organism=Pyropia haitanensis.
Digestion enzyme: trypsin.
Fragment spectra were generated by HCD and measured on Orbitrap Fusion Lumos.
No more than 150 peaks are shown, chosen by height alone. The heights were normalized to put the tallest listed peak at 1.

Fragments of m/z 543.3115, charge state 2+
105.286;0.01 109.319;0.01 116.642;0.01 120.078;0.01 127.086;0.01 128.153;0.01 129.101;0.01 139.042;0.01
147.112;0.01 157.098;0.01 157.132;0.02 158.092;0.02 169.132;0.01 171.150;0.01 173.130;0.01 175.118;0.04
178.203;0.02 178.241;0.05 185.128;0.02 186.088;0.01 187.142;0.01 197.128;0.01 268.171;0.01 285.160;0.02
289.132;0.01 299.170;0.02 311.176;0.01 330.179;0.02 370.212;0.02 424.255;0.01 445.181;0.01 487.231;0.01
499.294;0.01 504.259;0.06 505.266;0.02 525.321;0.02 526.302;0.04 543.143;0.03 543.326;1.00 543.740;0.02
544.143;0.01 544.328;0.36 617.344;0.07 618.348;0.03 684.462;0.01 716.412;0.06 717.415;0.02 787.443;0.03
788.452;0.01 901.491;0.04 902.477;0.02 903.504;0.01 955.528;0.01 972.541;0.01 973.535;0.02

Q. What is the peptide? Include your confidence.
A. LANAVLPTMR
Estimated probability: 0.99

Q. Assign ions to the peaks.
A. y1 at 175.12, y4 at 504.26, y5 at 617.34, y6 at 716.41, y7 at 787.44, y8 at 901.49, y9 at 972.54, b2 at 185.13, b3 at 299.17, b4 at 370.21, y1-NH3 at 158.09, y2-NH3 at 289.13, y4-NH3 at 487.23, a2 at 157.13, internal AN at 186.09, y4 M+1 at 505.27, y5 M+1 at 618.35, y6 M+1 at 717.42, y7 M+1 at 788.45

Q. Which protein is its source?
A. Uncharacterized protein (I4F81_006248, A0ACC3C172, Pyropia yezoensis), residues 187 to 196.